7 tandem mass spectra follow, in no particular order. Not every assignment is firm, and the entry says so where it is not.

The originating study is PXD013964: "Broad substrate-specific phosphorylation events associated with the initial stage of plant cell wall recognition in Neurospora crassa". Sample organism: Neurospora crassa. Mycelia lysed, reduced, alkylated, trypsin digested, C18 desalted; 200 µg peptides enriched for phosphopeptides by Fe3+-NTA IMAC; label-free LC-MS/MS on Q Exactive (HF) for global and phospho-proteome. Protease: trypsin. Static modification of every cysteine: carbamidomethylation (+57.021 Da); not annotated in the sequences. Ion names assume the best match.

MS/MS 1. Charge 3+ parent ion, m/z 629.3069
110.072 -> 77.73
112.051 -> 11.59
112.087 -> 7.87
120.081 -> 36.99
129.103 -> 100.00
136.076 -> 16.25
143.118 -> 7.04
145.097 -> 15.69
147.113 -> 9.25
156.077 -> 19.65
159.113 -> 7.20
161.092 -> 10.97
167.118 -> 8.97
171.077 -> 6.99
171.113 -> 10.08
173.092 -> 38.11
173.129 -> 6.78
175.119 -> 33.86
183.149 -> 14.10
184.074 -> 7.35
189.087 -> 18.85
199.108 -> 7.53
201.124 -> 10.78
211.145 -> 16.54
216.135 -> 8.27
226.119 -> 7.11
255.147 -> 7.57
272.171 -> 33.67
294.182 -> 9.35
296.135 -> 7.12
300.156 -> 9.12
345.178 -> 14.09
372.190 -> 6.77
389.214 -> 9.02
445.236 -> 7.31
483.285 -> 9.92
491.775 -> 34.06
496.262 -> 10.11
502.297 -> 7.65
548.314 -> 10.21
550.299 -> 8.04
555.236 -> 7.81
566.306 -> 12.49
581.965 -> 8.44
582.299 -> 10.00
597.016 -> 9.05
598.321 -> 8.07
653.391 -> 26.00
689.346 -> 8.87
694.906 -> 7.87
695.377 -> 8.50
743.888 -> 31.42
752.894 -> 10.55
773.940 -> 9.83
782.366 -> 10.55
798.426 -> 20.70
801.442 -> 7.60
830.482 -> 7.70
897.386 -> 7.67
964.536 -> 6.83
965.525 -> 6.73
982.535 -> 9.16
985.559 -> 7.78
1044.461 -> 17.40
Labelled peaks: y1 +R (175.119), y2 +P (272.171), y7 (798.426), b2 +TS (189.087), y2-NH3 (255.147), y11-H3PO4²⁺ (598.321), y14-H3PO4²⁺ (743.888), b2-H2O (171.077), b9-H2O²⁺ (445.236), a2 (161.092), int HGT (296.135), Imm-H (110.072), Imm-R-NH3 (112.087)
Leading candidate: TSLPGHGTRT(+79.97)PVGSWPR
Confidence: weak, 50%
Close rivals: TSLPGHGT(+79.97)RTPVGSWPR (weak, 40%)
The site of the modification is ambiguous.
Observed mass: 1884.899 Da

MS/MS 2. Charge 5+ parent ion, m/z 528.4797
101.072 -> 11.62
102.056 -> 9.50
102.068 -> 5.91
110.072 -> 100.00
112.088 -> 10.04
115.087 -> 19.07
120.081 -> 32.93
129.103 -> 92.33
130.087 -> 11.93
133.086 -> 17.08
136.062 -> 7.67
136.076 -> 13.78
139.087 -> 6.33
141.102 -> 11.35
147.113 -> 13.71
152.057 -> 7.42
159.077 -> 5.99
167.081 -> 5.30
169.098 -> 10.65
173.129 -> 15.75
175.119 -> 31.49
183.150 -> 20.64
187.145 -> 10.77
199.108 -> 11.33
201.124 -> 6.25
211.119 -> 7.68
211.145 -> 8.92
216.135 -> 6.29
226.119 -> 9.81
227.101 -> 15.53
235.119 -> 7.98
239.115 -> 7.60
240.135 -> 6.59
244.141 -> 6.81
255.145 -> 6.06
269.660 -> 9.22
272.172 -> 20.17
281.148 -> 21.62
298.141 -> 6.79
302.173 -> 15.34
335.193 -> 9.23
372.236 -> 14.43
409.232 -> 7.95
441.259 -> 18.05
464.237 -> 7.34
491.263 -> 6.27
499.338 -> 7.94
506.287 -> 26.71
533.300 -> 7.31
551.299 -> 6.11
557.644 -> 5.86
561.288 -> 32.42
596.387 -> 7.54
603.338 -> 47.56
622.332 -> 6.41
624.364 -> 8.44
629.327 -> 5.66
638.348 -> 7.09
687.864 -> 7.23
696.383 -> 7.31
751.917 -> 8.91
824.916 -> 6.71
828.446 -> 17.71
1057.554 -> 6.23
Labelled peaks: y1 +K (147.113), y3 +TS (335.193), y4 +E (464.237), y5 +P (561.288), y5²⁺ (281.148), y8 +PAV (828.446), y1-H2O (129.103), y1-NH3 (130.087), y2-H2O (216.135), b2-NH3 (211.119), b13-H3PO4²⁺ (687.864), b14-H3PO4²⁺ (751.917), Imm-E (102.056), Imm-H (110.072), Imm-R-NH3 (112.088)
Leading candidate: ARPS(+79.97)RTHLGSETVKPLPAVPETSK
Confidence: very weak, 30%
Close rivals: ARPSRT(+79.97)HLGSETVKPLPAVPETSK (very weak, 25%); ARPSRTHLGS(+79.97)ETVKPLPAVPETSK (very weak, 25%); ARPSRTHLGSET(+79.97)VKPLPAVPETSK (very weak, 10%)
The site of the modification is ambiguous.
Observed mass: 2637.362 Da

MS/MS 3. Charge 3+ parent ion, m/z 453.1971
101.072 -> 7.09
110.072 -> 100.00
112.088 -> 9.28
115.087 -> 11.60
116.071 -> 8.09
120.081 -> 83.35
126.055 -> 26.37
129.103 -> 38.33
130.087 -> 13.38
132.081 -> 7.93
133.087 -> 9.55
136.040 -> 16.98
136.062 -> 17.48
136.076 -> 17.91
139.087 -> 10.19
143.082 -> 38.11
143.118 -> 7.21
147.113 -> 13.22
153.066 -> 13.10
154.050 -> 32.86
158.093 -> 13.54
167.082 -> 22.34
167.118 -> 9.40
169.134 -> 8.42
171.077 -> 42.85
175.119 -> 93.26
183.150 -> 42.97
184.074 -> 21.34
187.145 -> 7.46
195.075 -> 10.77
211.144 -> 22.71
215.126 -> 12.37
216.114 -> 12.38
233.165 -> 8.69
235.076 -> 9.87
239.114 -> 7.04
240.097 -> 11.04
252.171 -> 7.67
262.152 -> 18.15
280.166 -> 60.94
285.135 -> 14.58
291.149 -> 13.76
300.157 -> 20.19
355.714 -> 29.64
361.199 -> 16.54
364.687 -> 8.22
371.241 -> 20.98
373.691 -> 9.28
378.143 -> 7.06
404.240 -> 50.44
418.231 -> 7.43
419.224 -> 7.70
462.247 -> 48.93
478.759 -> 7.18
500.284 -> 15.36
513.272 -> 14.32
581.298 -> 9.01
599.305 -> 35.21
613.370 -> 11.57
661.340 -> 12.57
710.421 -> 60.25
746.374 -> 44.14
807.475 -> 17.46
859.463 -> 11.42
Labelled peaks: y1 +R (175.119), y2 +W (361.199), y3 +T (462.247), y4 +H (599.305), y4²⁺ (300.157), y5 +F (746.374), y5²⁺ (373.691), y6 +L (859.463), y7²⁺ +P (478.759), b2 +SM(+15.99) (235.076), y1-NH3 (158.093), y4-H2O (581.298), y4-H2O²⁺ (291.149), y5-H2O²⁺ (364.687), y8-H3PO4²⁺ (513.272), b2-CH4SO (171.077), int S(+79.97)PL (378.143), Imm-H (110.072), Imm-R-NH3 (112.088), Imm-F (120.081)
Leading candidate: SM(+15.99)S(+79.97)PLFHTWR
Confidence: very strong, 99%
Mass error: +0.6 ppm
Observed mass: 1356.569 Da

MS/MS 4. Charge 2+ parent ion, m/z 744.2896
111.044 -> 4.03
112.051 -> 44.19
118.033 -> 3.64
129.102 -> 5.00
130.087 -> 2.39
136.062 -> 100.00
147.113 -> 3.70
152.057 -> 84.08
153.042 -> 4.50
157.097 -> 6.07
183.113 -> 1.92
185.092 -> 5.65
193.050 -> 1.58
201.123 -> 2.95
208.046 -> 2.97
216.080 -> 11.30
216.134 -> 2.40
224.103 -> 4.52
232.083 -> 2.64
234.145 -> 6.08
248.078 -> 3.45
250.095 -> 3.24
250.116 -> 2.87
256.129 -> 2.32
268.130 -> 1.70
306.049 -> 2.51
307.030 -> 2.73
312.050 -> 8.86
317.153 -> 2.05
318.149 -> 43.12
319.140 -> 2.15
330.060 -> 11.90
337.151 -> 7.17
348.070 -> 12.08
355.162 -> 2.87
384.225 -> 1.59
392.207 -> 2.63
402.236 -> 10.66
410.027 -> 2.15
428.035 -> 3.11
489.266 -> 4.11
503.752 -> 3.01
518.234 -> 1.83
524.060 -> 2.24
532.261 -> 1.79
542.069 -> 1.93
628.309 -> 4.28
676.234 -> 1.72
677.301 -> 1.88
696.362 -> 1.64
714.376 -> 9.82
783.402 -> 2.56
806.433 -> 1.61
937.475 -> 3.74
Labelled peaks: y1 +K (147.113), y2 +S (234.145), y4 +PA (402.236), y5 +S (489.266), y8 +PGA (714.376), y11²⁺ +PGS(+79.97) (518.234), b2 +SP (185.092), y1-H2O (129.102), y1-NH3 (130.087), y2-H2O (216.134), y4-H2O (384.225), y8-H2O (696.362), y9-H3PO4 (783.402), y9-H3PO4²⁺ (392.207), y11-H3PO4 (937.475), b3-H2O (268.130), b4-H3PO4 (355.162), b7-H3PO4 (676.234), a2 (157.097)
Leading candidate: SPTS(+79.97)PGS(+79.97)PGASPASK
Confidence: weak, 45%
Close rivals: SPT(+79.97)SPGS(+79.97)PGASPASK (very weak, 35%); S(+79.97)PTSPGS(+79.97)PGASPASK (very weak, 5%)
The site of the modification is ambiguous.
Observed mass: 1486.565 Da

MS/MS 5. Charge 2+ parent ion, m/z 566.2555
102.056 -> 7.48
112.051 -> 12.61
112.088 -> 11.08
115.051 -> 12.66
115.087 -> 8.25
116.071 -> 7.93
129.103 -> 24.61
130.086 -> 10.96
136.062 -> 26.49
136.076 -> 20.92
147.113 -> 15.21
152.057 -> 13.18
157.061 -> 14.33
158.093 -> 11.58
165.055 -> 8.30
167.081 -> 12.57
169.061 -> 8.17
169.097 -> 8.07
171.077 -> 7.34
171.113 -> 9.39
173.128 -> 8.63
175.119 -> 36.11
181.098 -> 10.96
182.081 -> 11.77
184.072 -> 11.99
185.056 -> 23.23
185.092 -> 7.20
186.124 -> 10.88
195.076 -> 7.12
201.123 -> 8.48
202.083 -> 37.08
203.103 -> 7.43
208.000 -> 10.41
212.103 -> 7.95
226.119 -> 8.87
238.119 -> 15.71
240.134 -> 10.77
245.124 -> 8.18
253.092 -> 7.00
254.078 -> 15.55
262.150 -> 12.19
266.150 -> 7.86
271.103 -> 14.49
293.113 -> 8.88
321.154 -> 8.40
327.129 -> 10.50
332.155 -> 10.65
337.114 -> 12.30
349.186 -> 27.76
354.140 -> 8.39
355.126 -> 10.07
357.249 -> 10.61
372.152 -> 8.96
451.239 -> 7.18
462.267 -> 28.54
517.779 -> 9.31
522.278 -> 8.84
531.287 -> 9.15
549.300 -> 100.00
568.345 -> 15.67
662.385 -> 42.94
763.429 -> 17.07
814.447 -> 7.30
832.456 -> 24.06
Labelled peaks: y1 +R (175.119), y2 +S (262.150), y3 +S (349.186), y4 +L (462.267), y5 +S (549.300), y6 +L (662.385), y7 +T (763.429), b2 +SN (202.083), y1-NH3 (158.093), y2-NH3 (245.124), y3-NH3 (332.155), y5-H2O (531.287), y5-H2O²⁺ (266.150), y8-H3PO4 (832.456), b2-H2O (184.072), b2-NH3 (185.056), b3-H3PO4 (271.103), b4-H3PO4 (372.152), int LS-CO (173.128), int LS (201.123), Imm-R-NH3 (112.088)
Leading candidate: SNS(+79.97)TLSLSSR
Confidence: very strong, 99%
Mass error: -0.4 ppm
Observed mass: 1130.496 Da

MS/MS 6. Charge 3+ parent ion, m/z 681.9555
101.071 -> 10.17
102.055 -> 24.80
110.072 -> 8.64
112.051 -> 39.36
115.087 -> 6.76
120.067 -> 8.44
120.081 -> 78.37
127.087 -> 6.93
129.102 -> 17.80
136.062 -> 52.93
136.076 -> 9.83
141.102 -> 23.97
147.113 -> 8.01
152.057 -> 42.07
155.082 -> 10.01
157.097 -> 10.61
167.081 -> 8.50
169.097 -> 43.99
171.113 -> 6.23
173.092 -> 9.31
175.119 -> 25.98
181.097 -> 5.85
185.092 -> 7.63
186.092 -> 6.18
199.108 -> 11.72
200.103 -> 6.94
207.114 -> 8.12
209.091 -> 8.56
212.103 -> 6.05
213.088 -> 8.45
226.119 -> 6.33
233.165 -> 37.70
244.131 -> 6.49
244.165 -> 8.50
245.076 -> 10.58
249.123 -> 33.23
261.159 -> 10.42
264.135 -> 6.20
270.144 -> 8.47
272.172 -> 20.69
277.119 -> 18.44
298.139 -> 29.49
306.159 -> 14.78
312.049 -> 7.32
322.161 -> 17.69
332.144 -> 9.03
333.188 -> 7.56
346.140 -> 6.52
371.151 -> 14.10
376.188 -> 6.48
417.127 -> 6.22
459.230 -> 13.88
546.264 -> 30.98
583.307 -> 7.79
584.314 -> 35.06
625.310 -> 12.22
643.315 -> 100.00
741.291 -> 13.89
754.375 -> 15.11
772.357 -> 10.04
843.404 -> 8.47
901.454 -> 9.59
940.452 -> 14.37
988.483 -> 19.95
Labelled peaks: y1 +R (175.119), y3 +AS (333.188), y7 (741.291), y7²⁺ (371.151), b2 +FI (261.159), b3 +D (376.188), y5-H3PO4 (459.230), y6-H3PO4 (546.264), y7-H3PO4 (643.315), y7-H3PO4²⁺ (322.161), y8-H3PO4 (772.357), y9-H3PO4 (843.404), y10-H3PO4 (940.452), a2 (233.165), int TPA (270.144), int PAE (298.139), int DEDG (417.127), Imm-E (102.055), Imm-F (120.081)
Leading candidate: FIDEDGVETPAEPSGS(+79.97)ASR
Confidence: strong, 85%
Close rivals: FIDEDGVETPAEPS(+79.97)GSASR (very weak, 10%); FIDEDGVETPAEPSGSAS(+79.97)R (very weak, 5%)
The site of the modification is ambiguous.
Mass error: -1.1 ppm
Observed mass: 2042.845 Da

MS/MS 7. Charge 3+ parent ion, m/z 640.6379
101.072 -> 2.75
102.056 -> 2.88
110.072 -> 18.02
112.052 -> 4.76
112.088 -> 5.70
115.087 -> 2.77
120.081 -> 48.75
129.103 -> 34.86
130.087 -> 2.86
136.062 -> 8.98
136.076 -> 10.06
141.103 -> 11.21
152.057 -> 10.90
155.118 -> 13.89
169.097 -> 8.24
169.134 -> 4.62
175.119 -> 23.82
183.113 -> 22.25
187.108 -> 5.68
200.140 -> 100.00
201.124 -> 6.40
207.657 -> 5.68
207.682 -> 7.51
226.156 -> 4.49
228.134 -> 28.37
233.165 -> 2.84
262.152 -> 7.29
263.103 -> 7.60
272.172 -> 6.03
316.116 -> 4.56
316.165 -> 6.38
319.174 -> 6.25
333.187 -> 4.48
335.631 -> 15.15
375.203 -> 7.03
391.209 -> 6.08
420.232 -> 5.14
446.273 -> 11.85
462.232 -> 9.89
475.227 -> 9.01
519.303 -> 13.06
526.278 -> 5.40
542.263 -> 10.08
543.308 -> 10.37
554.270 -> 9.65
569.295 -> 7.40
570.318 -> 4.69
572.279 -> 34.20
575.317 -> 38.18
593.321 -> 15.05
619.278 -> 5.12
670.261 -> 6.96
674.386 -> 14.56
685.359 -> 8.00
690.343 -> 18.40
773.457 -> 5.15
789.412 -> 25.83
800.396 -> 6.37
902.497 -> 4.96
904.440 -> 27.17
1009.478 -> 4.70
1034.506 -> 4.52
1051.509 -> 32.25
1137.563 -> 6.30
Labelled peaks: y1 +R (175.119), y2 +S (262.152), y3 +G (319.174), y6 +PS(+79.97)S (670.261), y6²⁺ (335.631), b2 +KP (226.156), b5 +GVH (519.303), b11 (1137.563), b11²⁺ (569.295), y5-H3PO4 (475.227), y6-H3PO4 (572.279), y7-H3PO4 (685.359), y8-H3PO4 (800.396), y10-H3PO4 (1034.506), b4-NH3²⁺ (183.113), int PGVH (391.209), int PATSFD (619.278), Imm-H (110.072), Imm-R-NH3 (112.088), Imm-F (120.081)
Leading candidate: KPGVHPATSFDLPS(+79.97)SGSR
Confidence: weak, 55%
Close rivals: KPGVHPATSFDLPSS(+79.97)GSR (weak, 40%)
The site of the modification is ambiguous.
Observed mass: 1918.892 Da